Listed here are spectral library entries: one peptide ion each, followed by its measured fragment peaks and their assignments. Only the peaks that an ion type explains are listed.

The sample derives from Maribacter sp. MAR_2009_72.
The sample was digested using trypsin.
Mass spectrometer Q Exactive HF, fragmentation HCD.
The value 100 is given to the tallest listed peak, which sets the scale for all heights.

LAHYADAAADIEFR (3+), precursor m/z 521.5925
110.071  45 immonium H
120.081  100 immonium F
136.075  84 immonium Y
157.134  13 a2
158.092  10 y1-17
175.119  35 y1
185.128  8 b2
226.119  6 y3(2+)
322.186  45 b3
451.229  33 y3
556.290  8 b5
564.314  27 y4
671.310  10 b6
679.339  45 y5
742.345  32 b7
750.372  25 y6
813.385  13 b8
999.449  6 b10
Est. probability: 0.99

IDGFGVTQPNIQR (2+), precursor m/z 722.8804
120.081  13 immonium F
129.102  7 internal-GV-28
157.097  3 internal-GV
175.119  9 y1
177.102  8 internal-GF-28
201.123  8 a2
205.097  5 internal-GF
212.103  3 internal-PN
229.118  15 b2
230.113  6 internal-TQ
258.144  2 a3
262.118  8 internal-GFG
286.139  28 b3
303.177  10 y2
320.123  6 internal-DGF
361.186  4 internal-GFGV
377.145  17 internal-DGFG
405.213  14 internal-FGVT
416.261  3 y3
472.222  2 b5-18
530.303  3 y4
561.300  4 a6
589.301  4 b6
610.327  7 y5-17
627.356  83 y5
713.878  2 parent-18(2+)
738.385  7 y6-17
755.413  25 y6
800.398  2 b8-18
838.450  2 y7-18
839.434  4 y7-17
856.461  100 y7
897.450  2 b9-18
955.529  19 y8
994.537  2 y9-18
995.526  3 y9-17
1012.550  61 y9
1159.619  5 y10
1199.607  2 y11-17
1216.632  9 y11
1331.657  6 y12
Est. probability: 0.99

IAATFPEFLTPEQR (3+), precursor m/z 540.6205
120.081  100 immonium F
157.134  22 a2
171.113  6 internal-TP-28
175.119  16 y1
185.129  26 b2
187.144  7 internal-LT-28
197.128  7 internal-LT-18
199.107  10 internal-TP
215.139  18 internal-LT
226.118  9 internal-AAT-18
227.103  26 internal-PE
233.165  9 internal-FL-28
244.131  6 internal-AAT
245.130  4 internal-FP
256.166  4 b3
261.159  8 internal-FL
265.140  27 y4(2+)
286.149  5 y2-17
303.178  32 y2
315.664  5 y5(2+)
339.203  5 b4-18
374.170  19 internal-FPE
391.195  6 internal-AATF
436.733  4 y7-18(2+)
459.260  6 internal-FLTP
476.284  4 a5
486.274  8 b5-18
487.258  7 internal-PEFL
504.283  11 b5
512.247  7 y4-17
529.273  98 y4
549.782  12 y9-18(2+)
583.324  4 b6-18
623.312  4 y10-18(2+)
630.320  56 y5
712.366  8 b7-18
725.394  5 y6-18
730.372  11 b7
743.404  26 y6
859.436  9 b8-18
872.462  8 y7-18
873.450  5 y7-17
890.468  18 y7
1019.526  4 y8
1098.558  5 y9-18
1116.565  8 y9
Est. probability: 0.99